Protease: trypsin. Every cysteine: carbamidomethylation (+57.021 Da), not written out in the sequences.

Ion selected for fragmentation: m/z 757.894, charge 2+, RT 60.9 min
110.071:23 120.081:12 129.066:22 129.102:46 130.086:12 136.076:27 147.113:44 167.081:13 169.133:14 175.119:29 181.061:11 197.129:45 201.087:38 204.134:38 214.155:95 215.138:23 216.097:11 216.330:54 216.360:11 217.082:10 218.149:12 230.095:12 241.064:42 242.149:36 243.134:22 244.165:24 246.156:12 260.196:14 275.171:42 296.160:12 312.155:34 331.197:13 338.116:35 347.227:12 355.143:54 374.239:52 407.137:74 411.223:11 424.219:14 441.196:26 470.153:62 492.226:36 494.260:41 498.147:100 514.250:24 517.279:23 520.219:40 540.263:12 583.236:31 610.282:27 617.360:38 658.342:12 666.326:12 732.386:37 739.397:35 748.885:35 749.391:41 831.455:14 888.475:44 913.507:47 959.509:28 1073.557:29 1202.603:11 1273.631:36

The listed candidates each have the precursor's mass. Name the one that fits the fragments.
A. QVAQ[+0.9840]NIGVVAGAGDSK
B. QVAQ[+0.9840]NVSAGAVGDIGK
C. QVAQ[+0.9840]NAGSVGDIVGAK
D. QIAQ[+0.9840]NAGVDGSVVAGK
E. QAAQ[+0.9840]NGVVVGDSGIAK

QIAQ[+0.9840]NAGVDGSVVAGK, candidate D. Matched b and y ions: 1 for A, 2 for B, 4 for C, 13 for D and 3 for E.

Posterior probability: 95%
Labelled peaks: 129.102 = y1-H2O | 130.086 = y1-NH3 | 147.113 = y1 | 204.134 = y2 | 214.155 = a2 | 242.149 = b2 | 275.171 = y3 | 296.160 = b3-NH3 | 374.239 = y4 | 424.219 = b4-H2O | 610.282 = b6-NH3 | 617.360 = y7 | 732.386 = y8 | 748.885 = precursor-H2O(2+) | 749.391 = precursor-H2O(2+) isotope | 831.455 = y9 | 888.475 = y10 | 959.509 = y11 | 1073.557 = y12 | 1202.603 = y13 | 1273.631 = y14